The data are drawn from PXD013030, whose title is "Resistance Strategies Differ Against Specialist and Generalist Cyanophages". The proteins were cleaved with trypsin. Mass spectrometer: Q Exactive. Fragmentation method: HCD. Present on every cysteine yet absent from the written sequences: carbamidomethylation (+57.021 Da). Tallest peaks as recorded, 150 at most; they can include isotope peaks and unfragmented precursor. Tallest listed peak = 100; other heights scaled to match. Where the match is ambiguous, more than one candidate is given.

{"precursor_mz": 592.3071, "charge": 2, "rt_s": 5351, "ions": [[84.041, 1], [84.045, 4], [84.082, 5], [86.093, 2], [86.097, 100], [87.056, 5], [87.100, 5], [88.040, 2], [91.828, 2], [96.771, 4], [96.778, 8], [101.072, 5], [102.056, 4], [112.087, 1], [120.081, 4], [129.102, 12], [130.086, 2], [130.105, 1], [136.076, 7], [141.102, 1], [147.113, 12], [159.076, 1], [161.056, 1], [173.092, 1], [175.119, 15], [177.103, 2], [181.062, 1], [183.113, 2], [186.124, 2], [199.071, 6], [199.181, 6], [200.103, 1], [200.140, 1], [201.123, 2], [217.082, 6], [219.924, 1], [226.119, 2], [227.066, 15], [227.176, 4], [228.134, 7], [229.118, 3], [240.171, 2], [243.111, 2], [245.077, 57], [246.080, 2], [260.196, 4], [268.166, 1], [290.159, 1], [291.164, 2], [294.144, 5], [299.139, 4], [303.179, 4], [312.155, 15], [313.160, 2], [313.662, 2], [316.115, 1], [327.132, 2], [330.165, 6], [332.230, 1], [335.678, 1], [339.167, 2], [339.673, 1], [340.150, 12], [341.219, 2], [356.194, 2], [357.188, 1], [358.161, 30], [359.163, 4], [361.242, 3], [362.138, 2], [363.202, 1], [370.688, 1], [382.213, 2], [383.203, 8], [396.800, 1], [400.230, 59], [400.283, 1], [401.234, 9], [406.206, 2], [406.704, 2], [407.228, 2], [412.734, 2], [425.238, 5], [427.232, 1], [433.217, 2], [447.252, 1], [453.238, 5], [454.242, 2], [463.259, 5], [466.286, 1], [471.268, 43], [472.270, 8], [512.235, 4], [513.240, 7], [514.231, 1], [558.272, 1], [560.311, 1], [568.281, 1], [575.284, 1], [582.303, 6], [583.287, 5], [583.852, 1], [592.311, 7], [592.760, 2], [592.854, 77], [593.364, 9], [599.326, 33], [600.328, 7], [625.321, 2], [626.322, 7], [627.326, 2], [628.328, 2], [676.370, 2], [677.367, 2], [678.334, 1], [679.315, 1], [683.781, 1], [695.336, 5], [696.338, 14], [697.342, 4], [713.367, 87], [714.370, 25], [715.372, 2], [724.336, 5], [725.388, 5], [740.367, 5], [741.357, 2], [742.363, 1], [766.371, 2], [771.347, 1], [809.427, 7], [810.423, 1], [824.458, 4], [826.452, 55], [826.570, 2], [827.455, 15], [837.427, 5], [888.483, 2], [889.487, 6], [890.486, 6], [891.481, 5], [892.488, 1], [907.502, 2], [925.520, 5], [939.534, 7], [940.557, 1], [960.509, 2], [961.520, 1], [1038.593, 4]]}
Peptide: EDILNQAPQR - 99%
Modified residues: none; Elemental formula: C49H82N16O18; Error: +0.3 ppm; Matched intensity: 67%; Bonds covered: 8 of 9; Measured neutral mass: 1182.600 Da
Fragment assignments: 175.119 -> y1 +R, 303.179 -> y2 +Q, 400.230 -> y3 +P, 471.268 -> y4 +A, 599.326 -> y5 +Q, 713.367 -> y6 +N, 357.188 -> y6++, 826.452 -> y7 +L, 939.534 -> y8 +I, 245.077 -> b2 +ED, 358.161 -> b3 +I, 383.203 -> y3-NH3, 582.303 -> y5-NH3, 696.338 -> y6-NH3, 809.427 -> y7-NH3, 227.066 -> b2-H2O, 340.150 -> b3-H2O, 453.238 -> b4-H2O, 695.336 -> b6-H2O, 766.371 -> b7-H2O, 102.056 -> a1, 217.082 -> a2, 330.165 -> a3, 592.311 -> parent++, 199.181 -> internal-IL-CO, 200.103 -> internal-QA, 200.140 -> internal-LN-CO, 201.123 -> internal-DI-CO, 226.119 -> internal-PQ, 227.176 -> internal-IL, 228.134 -> internal-LN, 229.118 -> internal-DI, 243.111 -> internal-NQ, 341.219 -> internal-ILN, 356.194 -> internal-LNQ, 427.232 -> internal-LNQA, 84.045 -> immonium E-H2O, 86.097 -> immonium L/I, 87.056 -> immonium N, 88.040 -> immonium D, 101.072 -> immonium Q, 112.087 -> immonium R-NH3, 87.100 -> immonium L/I isotope, 246.080 -> b2 isotope, 359.163 -> b3 isotope, 401.234 -> y3 isotope, 454.242 -> b4-H2O isotope, 472.270 -> y4 isotope, 600.328 -> y5 isotope, 697.342 -> y6-NH3 isotope, 714.370 -> y6 isotope, 715.372 -> y6 2nd isotope, 827.455 -> y7 isotope